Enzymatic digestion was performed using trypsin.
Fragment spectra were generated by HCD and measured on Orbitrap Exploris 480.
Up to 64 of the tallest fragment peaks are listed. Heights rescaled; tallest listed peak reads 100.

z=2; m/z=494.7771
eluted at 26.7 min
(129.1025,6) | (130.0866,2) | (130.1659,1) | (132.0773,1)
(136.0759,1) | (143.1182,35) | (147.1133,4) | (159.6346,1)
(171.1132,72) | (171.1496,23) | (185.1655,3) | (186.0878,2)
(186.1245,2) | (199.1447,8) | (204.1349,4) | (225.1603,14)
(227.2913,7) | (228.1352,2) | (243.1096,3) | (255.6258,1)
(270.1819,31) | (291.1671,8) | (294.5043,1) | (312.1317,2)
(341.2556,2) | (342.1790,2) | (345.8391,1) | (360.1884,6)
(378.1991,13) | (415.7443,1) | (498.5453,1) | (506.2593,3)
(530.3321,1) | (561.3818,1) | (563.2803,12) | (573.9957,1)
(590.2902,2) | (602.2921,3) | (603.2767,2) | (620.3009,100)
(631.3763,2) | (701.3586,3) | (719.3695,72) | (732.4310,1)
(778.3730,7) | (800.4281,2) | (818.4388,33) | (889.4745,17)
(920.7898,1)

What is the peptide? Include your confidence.
VAVVGGQSSGK [99%]

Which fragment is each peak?
129.1025: y1-H2O; 130.0866: y1-NH3; 143.1182: a2; 147.1133: y1; 171.1132: b2; 171.1496: internal VV-CO; 186.0878: internal GQ; 186.1245: y2-H2O; 199.1447: internal VV; 204.1349: y2; 243.1096: internal GGQ; 270.1819: b3; 291.1671: y3; 342.1790: internal VGGQ; 360.1884: y8++; 378.1991: y4; 506.2593: y5; 563.2803: y6; 602.2921: y7-H2O; 603.2767: y7-NH3; 620.3009: y7; 701.3586: y8-H2O; 719.3695: y8; 800.4281: y9-H2O; 818.4388: y9; 889.4745: y10

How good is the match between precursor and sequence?
m/z (calc) = 494.7747; error = +4.8 ppm.

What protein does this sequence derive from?
Phragmoplastin DRP1C (DRP1C, Q8LF21), residues 38 to 48 (not unique: other genes encoding it, 8).

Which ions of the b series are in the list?
b2 and b3.